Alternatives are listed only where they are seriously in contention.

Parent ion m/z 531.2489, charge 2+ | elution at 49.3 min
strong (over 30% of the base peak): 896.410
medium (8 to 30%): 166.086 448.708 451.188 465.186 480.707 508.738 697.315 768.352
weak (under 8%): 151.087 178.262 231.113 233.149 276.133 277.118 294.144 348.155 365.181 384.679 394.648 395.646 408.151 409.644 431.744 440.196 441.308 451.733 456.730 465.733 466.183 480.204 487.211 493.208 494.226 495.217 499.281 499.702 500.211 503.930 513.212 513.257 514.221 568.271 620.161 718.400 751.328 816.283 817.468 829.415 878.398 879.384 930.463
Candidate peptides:
  IPNENEAQF, probability 99%
Modified residues: none | Elemental formula: C46H68N12O17 | Monoisotopic mass: 1060.4825 Da | Bond coverage: 4 of 8 | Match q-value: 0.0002 | From protein: AP-1 complex subunit beta-1 (AP1B1, Q10567) | Protein's organism: Homo sapiens | Observed mass: 1060.483 Da | Order taken from the database: I1-N5
Peak identities: 166.09 = y1; 294.14 = y2; 365.18 = y3; 494.23 = y4; 568.27 = b5; 697.32 = b6; 768.35 = b7; 896.41 = b8; 276.13 = y2-H2O; 277.12 = y2-NH3; 348.16 = y3-NH3; 751.33 = b7-NH3; 878.40 = b8-H2O; 879.38 = b8-NH3

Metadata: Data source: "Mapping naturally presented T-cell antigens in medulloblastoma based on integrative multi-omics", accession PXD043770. Species of origin: Homo sapiens. The sample: material: brain tumor tissue; clinical group: medulloblastoma; extract: HLA class I immunoprecipitation (W6/32). Enzyme: none (no digestion step). Spectra from Orbitrap Fusion Lumos, fragmentation method CID.